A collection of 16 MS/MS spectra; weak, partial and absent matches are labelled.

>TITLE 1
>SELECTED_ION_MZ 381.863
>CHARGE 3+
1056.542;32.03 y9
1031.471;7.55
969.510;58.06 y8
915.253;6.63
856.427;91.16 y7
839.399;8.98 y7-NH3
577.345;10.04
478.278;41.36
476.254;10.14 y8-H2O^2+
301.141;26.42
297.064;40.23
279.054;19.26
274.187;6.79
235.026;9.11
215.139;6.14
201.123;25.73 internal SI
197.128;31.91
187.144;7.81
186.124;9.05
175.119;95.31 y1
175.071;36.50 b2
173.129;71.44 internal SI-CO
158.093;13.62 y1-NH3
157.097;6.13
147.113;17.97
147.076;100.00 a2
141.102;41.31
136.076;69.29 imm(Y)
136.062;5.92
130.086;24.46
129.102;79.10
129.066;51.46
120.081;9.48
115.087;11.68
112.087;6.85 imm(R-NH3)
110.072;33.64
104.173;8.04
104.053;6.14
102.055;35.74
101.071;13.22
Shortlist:
1. SSISSTSYRR (prob. 90%)
Intensity explained: 52%; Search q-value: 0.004; From protein: Peripherin (Prph, P15331); Taxon: Mus musculus; Stretches of unproven order: S4-R9

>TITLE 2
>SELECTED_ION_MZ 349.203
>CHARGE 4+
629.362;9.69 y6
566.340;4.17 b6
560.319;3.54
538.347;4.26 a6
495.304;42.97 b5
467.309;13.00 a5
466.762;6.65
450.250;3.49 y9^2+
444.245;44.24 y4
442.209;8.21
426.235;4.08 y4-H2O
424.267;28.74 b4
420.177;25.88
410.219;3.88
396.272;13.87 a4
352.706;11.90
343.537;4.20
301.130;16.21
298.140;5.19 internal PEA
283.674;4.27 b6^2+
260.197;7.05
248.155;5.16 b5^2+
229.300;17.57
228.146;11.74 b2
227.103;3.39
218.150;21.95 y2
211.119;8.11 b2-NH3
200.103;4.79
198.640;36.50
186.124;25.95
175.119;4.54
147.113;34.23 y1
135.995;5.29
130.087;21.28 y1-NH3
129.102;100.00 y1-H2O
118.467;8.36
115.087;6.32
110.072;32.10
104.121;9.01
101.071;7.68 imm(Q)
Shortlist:
1. ARPVAAQAGKPEAK (prob. 99%)
Intensity explained: 62%; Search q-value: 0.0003; From protein: Treacle protein (Tcof1, O08784); Taxon: Mus musculus; Stretches of unproven order: A1-R2, P3-V4, Q7-A8, G9-K10, P11-E12

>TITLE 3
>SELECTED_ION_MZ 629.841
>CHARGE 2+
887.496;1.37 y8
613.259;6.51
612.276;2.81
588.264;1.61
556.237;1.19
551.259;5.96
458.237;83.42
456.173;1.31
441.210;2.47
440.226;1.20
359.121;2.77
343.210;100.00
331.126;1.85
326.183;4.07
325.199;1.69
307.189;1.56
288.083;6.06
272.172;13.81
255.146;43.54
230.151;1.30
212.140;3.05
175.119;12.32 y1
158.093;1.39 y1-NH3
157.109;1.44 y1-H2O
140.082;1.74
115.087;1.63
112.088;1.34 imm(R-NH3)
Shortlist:
1. SANVEAVDVAKR (prob. 60%)

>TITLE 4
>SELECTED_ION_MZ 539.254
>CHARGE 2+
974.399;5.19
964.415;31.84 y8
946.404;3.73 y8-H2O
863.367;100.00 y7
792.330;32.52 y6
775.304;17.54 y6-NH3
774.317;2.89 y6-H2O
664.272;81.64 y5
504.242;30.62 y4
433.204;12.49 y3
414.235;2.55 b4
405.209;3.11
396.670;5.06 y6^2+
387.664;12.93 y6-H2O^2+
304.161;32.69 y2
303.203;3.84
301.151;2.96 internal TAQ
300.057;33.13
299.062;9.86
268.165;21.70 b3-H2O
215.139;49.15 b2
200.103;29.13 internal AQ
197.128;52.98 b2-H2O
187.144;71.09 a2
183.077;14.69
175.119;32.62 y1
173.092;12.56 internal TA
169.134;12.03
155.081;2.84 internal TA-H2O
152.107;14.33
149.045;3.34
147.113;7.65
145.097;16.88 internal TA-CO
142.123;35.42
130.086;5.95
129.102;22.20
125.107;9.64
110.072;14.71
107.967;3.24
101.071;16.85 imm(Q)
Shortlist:
1. LTAQC[+57.0215]AEER (prob. 99%)
Intensity explained: 77%; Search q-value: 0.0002; From protein: Bone morphogenetic protein receptor type-2 (Bmpr2, O35607); Taxon: Mus musculus; Stretches of unproven order: none

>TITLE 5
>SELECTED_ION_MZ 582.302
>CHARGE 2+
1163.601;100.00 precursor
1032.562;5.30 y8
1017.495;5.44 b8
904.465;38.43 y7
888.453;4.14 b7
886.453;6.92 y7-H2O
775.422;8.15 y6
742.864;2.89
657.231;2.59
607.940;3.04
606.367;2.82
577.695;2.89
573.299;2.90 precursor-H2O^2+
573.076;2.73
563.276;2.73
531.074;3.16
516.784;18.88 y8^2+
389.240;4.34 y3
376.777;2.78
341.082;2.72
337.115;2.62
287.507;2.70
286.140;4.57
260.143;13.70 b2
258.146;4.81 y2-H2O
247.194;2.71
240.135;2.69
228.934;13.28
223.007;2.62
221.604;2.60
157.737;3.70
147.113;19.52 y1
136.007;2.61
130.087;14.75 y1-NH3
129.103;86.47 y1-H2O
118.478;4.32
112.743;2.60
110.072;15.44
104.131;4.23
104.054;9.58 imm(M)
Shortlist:
1. MKEKEELEK (prob. 99%)
Intensity explained: 78%; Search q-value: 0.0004; From protein: Eukaryotic translation initiation factor 5B (Eif5b, Q05D44); Taxon: Mus musculus; Stretches of unproven order: K4-E6

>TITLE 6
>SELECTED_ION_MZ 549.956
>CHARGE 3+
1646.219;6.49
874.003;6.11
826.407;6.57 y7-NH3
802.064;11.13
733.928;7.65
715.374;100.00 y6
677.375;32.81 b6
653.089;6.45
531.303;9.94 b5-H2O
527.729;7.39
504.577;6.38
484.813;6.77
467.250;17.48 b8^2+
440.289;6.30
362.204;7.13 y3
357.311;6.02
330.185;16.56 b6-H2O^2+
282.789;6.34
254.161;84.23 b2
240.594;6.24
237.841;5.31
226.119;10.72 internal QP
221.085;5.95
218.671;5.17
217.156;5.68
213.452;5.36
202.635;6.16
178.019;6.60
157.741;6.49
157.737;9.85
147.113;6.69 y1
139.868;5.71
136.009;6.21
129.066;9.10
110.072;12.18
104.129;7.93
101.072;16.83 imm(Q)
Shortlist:
1. RPPPTQQQPQQSQK (prob. 90%)
Intensity explained: 63%; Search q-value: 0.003; From protein: CXXC-type zinc finger protein 1 (Cxxc1, Q9CWW7); Taxon: Mus musculus; Stretches of unproven order: R1-P2, P3-Q6, P9-Q11, S12-Q13

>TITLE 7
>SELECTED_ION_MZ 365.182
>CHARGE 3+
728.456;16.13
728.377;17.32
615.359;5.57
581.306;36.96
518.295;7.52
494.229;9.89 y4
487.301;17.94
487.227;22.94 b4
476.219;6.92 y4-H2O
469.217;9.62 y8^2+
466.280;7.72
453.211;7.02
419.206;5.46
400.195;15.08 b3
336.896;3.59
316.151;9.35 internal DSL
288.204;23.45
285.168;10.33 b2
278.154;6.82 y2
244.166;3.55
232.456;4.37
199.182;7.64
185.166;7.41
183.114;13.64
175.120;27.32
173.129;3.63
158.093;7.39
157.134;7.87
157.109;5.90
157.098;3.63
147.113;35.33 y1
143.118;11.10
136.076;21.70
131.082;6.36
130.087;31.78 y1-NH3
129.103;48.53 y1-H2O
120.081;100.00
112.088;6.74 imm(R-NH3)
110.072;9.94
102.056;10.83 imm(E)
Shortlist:
1. RQDSLESMK (prob. 99%)
Intensity explained: 36%; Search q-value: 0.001; From protein: Desmoplakin (Dsp, E9Q557); Taxon: Mus musculus; Stretches of unproven order: E6-S7

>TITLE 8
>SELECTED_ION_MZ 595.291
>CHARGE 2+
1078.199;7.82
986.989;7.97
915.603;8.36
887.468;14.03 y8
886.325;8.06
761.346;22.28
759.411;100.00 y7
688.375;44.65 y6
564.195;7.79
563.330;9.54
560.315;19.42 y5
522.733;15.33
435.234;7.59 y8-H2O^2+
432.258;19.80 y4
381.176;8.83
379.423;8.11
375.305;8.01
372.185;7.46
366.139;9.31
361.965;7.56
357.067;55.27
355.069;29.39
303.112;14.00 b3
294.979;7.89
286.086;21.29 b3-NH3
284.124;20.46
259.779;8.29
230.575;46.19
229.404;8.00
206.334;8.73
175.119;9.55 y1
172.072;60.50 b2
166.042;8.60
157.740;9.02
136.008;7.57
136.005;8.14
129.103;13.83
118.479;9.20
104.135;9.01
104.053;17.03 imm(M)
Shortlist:
1. GNMQAQQSAVR (prob. 99%)
Intensity explained: 46%; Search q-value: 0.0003; From protein: Suppressor of SWI4 1 homolog (Ppan, Q91YU8); Taxon: Mus musculus; Stretches of unproven order: G1-N2, S8-V10

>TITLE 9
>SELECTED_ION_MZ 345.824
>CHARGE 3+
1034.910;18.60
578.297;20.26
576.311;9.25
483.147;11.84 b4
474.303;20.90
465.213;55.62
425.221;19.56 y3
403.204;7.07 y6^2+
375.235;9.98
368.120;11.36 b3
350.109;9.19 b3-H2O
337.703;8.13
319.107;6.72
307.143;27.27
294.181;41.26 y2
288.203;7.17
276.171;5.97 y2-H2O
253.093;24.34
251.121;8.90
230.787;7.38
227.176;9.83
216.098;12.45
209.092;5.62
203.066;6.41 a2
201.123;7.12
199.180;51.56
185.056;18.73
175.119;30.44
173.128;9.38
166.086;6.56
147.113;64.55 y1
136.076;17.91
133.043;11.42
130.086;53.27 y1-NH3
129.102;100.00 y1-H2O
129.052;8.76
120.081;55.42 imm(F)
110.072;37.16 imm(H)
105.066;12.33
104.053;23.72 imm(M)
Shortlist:
1. DDHDKMFK (prob. 99%)
Intensity explained: 51%; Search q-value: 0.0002; From protein: Proteasome subunit beta type-2 (Psmb2, Q9R1P3); Taxon: Mus musculus; Stretches of unproven order: none

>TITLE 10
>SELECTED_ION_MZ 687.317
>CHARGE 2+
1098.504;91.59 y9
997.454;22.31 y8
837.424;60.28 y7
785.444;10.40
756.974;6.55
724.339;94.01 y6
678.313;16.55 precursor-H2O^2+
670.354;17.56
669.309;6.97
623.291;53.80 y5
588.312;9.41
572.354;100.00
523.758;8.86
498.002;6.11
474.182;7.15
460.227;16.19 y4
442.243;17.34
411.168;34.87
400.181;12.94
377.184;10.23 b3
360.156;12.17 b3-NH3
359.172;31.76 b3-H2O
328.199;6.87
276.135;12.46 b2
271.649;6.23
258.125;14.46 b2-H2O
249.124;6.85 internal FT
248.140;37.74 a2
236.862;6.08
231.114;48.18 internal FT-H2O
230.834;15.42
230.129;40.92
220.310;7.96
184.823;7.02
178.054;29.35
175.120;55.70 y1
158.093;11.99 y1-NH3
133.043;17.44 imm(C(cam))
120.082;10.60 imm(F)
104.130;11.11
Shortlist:
1. QFTC[+57.0215]LTYNNGR (prob. 99%)
Intensity explained: 63%; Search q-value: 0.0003; From protein: DNA-directed RNA polymerase I subunit RPA49 (Polr1e, Q8K202); Taxon: Mus musculus; Stretches of unproven order: Q1-F2, N8-G10

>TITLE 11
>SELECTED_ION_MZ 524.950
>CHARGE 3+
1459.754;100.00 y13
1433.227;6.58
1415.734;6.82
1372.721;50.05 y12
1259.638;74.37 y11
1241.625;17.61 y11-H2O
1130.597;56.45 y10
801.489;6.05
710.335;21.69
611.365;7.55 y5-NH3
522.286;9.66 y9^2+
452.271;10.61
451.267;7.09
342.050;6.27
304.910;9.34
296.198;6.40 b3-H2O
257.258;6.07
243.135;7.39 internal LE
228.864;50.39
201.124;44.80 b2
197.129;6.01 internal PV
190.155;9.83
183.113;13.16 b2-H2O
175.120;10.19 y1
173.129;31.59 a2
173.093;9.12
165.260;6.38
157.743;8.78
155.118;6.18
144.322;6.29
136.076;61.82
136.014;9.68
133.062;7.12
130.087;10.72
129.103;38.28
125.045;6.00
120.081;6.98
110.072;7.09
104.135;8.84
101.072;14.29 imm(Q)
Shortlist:
1. ISLESSQAEPVRTR (prob. 90%)
Intensity explained: 57%; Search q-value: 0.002; From protein: Proliferation marker protein Ki-67 (Mki67, E9PVX6); Taxon: Mus musculus; Stretches of unproven order: S6-T13

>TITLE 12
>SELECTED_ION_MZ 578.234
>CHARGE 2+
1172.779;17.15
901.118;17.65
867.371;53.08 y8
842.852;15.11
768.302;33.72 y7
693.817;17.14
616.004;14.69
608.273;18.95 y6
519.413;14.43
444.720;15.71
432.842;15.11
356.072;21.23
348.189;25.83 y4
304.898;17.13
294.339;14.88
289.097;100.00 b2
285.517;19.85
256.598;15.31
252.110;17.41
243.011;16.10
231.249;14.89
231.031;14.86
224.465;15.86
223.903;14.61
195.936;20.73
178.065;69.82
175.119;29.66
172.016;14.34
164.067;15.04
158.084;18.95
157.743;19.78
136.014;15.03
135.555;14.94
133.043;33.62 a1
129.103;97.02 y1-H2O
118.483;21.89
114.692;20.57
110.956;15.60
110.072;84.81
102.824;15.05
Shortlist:
1. C[+57.0215]QVC[+57.0215]MESGGK (prob. 90%)
Intensity explained: 35%; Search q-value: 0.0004; From protein: UDP-N-acetylglucosamine transferase subunit ALG13 (Alg13, Q9D8C3); Taxon: Mus musculus; Stretches of unproven order: C1-Q2, M5-E6, S7-K10

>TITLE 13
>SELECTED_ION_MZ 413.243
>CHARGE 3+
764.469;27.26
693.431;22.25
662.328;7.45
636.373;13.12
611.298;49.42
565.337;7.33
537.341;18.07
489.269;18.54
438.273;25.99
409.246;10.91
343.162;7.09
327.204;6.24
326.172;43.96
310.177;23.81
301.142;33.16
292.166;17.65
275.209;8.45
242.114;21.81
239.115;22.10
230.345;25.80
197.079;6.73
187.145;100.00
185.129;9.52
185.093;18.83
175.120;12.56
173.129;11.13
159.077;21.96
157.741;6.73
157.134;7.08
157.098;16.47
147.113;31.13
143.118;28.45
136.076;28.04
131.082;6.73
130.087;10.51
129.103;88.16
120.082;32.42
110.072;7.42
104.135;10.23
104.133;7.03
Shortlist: no confident match

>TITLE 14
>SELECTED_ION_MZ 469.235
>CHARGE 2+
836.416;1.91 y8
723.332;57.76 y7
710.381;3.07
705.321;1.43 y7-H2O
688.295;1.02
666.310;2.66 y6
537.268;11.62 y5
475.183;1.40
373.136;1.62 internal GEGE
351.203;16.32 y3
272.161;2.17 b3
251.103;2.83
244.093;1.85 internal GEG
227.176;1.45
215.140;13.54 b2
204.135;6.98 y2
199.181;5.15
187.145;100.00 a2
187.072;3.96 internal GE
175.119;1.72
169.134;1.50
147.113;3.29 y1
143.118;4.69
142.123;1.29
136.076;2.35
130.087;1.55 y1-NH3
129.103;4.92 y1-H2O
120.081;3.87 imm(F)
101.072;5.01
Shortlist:
1. TLGEGEFGK (prob. 99%)
Intensity explained: 88%; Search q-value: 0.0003; From protein: Proto-oncogene tyrosine-protein kinase receptor Ret (Ret, P35546); Taxon: Mus musculus; Stretches of unproven order: G5-E6

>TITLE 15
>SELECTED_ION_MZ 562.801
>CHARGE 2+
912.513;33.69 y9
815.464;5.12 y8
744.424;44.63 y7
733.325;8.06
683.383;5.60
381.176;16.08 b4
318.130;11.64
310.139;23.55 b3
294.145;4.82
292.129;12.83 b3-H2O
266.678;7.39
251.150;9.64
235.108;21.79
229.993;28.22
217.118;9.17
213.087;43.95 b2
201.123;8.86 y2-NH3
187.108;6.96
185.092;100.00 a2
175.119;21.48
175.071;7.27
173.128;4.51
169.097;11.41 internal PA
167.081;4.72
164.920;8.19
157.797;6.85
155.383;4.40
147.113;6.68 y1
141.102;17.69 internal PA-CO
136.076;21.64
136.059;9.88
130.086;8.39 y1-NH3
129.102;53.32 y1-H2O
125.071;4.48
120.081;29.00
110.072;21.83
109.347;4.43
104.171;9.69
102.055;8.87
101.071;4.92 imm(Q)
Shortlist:
1. DPPAPTSLQAK (prob. 90%)
Intensity explained: 58%; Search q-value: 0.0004; From protein: Prostacyclin receptor (Ptgir, P43252); Taxon: Mus musculus; Stretches of unproven order: D1-P2, P5-A10

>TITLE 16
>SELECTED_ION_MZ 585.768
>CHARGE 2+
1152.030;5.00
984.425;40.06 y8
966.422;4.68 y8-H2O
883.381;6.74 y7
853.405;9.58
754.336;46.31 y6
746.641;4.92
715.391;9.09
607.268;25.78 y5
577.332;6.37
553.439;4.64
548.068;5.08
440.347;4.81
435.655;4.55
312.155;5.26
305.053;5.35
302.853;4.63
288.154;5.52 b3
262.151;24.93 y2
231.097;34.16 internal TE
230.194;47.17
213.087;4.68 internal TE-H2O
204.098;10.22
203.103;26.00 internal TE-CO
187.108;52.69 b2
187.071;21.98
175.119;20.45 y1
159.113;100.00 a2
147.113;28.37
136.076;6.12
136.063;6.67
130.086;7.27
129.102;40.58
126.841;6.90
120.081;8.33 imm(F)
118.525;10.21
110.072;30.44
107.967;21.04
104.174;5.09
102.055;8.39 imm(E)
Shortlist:
1. SVTEFSEESR (prob. 99%)
Intensity explained: 57%; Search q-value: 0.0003; From protein: Serine/threonine-protein kinase RIO2 (Riok2, Q9CQS5); Taxon: Mus musculus; Stretches of unproven order: S1-V2, S6-E8

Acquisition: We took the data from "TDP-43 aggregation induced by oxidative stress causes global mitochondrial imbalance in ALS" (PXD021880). Species: Mus musculus. Protein digestion was performed with trypsin. Spectrometer: Q Exactive HF. Note that fragments of known charge are reported as if singly charged.